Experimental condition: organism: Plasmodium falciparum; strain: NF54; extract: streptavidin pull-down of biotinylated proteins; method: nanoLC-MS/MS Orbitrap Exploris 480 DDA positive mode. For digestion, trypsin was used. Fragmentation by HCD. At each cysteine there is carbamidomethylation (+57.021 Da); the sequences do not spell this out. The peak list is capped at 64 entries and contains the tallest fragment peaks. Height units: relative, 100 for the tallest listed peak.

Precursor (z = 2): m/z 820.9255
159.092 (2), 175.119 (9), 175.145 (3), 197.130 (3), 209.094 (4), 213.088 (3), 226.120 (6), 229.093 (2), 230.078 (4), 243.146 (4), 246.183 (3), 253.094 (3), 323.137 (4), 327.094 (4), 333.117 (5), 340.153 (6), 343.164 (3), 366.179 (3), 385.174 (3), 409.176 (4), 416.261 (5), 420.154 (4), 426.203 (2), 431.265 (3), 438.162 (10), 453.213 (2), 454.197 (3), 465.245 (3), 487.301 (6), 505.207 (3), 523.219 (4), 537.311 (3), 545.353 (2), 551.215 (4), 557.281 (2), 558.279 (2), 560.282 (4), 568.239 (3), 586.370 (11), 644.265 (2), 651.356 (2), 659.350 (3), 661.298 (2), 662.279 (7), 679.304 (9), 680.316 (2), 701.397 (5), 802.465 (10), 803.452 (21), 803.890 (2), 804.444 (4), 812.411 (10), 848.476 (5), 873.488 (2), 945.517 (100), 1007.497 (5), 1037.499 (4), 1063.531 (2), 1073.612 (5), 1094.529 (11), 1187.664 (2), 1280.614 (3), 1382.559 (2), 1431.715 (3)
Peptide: (-17.03)-QIDNNKPFDVAGAIR
Reliability: 99%
Modified residues: cyclisation to pyroglutamate on the N-terminus
Elemental formula: C72H113N21O23
Calculated monoisotopic mass: 1639.8318 Da
Precursor mass error: +2.8 ppm
Backbone bonds with an ion: 10 of 14
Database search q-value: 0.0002
Residues the ladder does not order: Q1-D3, G12-I14
Peak identities:
159.092 2 ?
175.119 9 y1+
175.145 3 ?
197.130 3 a2+
209.094 4 ?
213.088 3 ?
226.120 6 ?
229.093 2 int(NN)
230.078 4 int(DN)
243.146 4 int(NK)
246.183 3 ?
253.094 3 ?
323.137 4 ?
327.094 4 ?
333.117 5 ?
340.153 6 b3+
343.164 3 int(IDN)
366.179 3 ?
385.174 3 ?
409.176 4 ?
416.261 5 y4+
420.154 4 ?
426.203 2 a4+
431.265 3 ?
438.162 10 ?
453.213 2 ?
454.197 3 b4+
465.245 3 ?
487.301 6 y5+
505.207 3 ?
523.219 4 ?
537.311 3 y10++
545.353 2 ?
551.215 4 b5-NH3+
557.281 2 ?
558.279 2 ?
560.282 4 ?
568.239 3 b5+
586.370 11 y6+
644.265 2 ?
651.356 2 y12++
659.350 3 ?
661.298 2 ?
662.279 7 ?
679.304 9 b6-NH3+
680.316 2 ?
701.397 5 y7+
802.465 10 ?
803.452 21 ?
803.890 2 ?
804.444 4 ?
812.411 10 precursor-NH3++
848.476 5 y8+
873.488 2 ?
945.517 100 y9+
1007.497 5 ?
1037.499 4 ?
1063.531 2 ?
1073.612 5 y10+
1094.529 11 ?
1187.664 2 y11+
1280.614 3 ?
1382.559 2 ?
1431.715 3 ?